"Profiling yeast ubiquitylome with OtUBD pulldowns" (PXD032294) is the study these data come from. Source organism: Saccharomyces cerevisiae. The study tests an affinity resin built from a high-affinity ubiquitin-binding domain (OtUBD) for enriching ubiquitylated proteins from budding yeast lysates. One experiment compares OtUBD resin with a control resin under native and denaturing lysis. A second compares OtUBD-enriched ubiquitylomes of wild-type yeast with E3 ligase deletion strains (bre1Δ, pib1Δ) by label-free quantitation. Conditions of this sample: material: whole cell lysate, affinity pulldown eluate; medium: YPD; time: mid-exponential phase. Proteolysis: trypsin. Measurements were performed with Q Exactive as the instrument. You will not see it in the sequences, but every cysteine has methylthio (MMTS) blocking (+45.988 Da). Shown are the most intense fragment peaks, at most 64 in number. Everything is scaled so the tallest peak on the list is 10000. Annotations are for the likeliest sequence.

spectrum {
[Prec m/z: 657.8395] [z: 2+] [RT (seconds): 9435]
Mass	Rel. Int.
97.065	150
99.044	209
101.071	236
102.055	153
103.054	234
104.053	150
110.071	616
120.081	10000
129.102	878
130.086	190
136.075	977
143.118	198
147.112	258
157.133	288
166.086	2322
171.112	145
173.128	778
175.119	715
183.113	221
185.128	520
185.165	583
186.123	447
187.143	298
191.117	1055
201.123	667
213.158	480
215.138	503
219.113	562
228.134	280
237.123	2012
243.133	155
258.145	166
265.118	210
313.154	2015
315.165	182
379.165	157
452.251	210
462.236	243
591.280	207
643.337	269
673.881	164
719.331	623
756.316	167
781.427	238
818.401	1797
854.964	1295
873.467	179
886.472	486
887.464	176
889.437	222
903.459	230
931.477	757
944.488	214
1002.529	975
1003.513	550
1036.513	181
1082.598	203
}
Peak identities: 166.09 is y1, 313.15 is y2, 186.12 is b2, 315.17 is b3, 462.24 is b4, 591.28 is b5, 719.33 is b7, 818.40 is b8, 931.48 is b9, 1002.53 is b10, 143.12 is AV-CO internal, 157.13 is IA-CO internal, 171.11 is AV internal, 185.13 is IA internal, 185.17 is VI-CO internal, 191.12 is AF-CO internal, 213.16 is VI internal, 219.11 is AF internal, 228.13 is GAV internal, 258.15 is KE internal, 102.06 is imm. E, 120.08 is imm. F
Possible peptides:
1. GKEFEGAVIAFF (99%)
Modified residues: none
Calculated mass: 1313.6656 Da
Error: -0.9 ppm
Matched intensity: 63%
Bonds covered: 9 of 11
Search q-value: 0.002
Protein's organism: Saccharomyces cerevisiae
Termini: one end was not made by the enzyme
Stretches of unproven order: G1-K2, G6-A7